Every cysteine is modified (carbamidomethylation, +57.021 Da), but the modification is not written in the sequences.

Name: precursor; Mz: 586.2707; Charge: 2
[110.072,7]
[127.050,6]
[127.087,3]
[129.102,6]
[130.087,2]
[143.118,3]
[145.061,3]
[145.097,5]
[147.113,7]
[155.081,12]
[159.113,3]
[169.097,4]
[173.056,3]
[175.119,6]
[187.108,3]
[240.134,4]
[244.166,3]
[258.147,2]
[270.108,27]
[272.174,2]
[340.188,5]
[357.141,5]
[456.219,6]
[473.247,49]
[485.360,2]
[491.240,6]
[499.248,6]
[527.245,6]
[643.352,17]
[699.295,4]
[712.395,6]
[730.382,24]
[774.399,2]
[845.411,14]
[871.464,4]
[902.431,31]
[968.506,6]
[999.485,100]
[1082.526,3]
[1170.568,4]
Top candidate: GDPGDRGSPGEK [0.90]
Precursor mass error: +0.3 ppm
Intensity explained: 59%
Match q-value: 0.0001
Protein match: Collagen alpha-1(VII) chain isoform X1 (col7a1, A0AC58JVF0)
Position in protein: 1877-1888
Protein's organism: Danio rerio
Residues whose order the peaks leave open: G1-D2, R6-E11
Labelled peaks:
y10	999.485
y9	902.431
b3	270.108
y7	730.382
y8	845.411
internal-PG	155.081
y1	147.113
y5-18	499.248
y10-18^2+	491.240
y1-18	129.102
internal-PG-28	127.087
b2	173.056
a2	145.061
y2-18	258.147
y1-17	130.087

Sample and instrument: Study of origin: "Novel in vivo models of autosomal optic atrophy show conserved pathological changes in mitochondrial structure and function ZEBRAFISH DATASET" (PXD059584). The sample was taken from Danio rerio. Sample details: material: larval heads. Protein cleavage by trypsin. The measurements were made on Q Exactive. Charge deconvolution was applied to those fragments whose charge was readable.